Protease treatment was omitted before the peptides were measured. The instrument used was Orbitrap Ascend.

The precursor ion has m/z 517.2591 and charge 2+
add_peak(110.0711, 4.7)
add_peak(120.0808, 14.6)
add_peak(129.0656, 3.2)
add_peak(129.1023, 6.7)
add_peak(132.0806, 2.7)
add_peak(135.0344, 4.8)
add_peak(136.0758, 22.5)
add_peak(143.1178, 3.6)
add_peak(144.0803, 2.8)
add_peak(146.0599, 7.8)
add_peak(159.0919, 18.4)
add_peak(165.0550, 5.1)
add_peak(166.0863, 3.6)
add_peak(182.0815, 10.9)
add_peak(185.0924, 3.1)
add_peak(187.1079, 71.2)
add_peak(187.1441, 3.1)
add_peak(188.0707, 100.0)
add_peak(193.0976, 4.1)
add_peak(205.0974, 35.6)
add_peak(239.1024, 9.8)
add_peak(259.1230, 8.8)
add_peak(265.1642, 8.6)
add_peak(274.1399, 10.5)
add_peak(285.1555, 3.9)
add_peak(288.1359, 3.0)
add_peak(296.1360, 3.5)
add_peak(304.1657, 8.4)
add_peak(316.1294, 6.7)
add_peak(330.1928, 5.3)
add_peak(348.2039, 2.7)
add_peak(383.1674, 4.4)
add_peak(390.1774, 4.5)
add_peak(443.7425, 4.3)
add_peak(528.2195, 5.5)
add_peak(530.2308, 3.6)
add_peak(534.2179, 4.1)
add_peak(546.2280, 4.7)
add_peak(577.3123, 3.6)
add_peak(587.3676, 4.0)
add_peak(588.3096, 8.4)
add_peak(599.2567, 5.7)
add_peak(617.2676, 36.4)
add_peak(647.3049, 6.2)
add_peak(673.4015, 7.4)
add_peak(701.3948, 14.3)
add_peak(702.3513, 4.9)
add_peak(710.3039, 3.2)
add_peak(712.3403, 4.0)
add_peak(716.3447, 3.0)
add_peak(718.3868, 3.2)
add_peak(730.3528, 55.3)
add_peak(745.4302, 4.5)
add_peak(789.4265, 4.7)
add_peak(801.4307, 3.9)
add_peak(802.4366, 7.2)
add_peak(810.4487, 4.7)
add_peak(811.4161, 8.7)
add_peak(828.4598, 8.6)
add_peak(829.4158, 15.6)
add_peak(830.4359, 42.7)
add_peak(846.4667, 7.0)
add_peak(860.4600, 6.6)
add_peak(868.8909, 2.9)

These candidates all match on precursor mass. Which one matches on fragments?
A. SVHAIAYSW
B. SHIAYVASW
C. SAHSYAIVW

Answer: C
In terms of matched b and y ions, the counts are 3 for A, 2 for B and 8 for C.

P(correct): 99%
Peaks accounted for:
730.3528	b7
617.2676	b6
205.0974	y1
136.0758	immonium Y
159.0919	immonium W
829.4158	b8
811.4161	b8-H2O
304.1657	y2
599.2567	b6-H2O
528.2195	b5-H2O
110.0711	immonium H
546.2280	b5
383.1674	b4
712.3403	b7-H2O
801.4307	a8
296.1360	b3